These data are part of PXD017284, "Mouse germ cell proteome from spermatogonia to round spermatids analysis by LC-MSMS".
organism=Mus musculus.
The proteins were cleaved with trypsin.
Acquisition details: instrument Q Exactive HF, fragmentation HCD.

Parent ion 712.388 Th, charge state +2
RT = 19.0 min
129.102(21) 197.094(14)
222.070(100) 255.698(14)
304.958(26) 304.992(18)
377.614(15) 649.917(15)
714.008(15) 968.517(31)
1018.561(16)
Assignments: {"968.517": "y8"}
Leading candidate: KNNVTSQVHQLR (low)